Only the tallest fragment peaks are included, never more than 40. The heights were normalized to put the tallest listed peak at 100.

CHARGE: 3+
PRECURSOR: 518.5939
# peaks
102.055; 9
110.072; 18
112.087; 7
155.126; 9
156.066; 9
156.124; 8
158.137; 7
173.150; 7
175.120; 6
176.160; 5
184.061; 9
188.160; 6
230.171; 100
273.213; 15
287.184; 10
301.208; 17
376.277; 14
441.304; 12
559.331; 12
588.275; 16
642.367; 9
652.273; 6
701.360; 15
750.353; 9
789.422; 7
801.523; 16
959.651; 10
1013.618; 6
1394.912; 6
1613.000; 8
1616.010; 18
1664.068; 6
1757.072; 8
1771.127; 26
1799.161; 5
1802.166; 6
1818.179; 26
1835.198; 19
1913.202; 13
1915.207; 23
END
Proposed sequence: (+229.16)-TK(+100.02)TEISEM(+15.99)NR
How sure: 0.40
Measured neutral mass: 1552.760 Da
Identified fragments: immonium E (102.055); immonium R-NH3 (112.087); y1+ (175.120); intact tag (230.171); b2+ (559.331); y5-CH4SO+ (588.275); b3-H2O+ (642.367); y5+ (652.273); y6-CH4SO+ (701.360); b4+ (789.422)

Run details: This one is from Homo sapiens. The sample: strain: iPSC line with NKX2-1 GFP and SFTPC tdTomato reporters; material: iPSC-derived alveolar epithelial type 2 cells; genotype: doxycycline-inducible KRAS G12D in AAVS1; extract: whole proteome; tmt mix: doxycycline vs vehicle. Digestion was done with trypsin. The instrument was Q Exactive HF-X. Peaks come from MaxQuant's processed lists, in which most multiply charged fragments are given as 1+.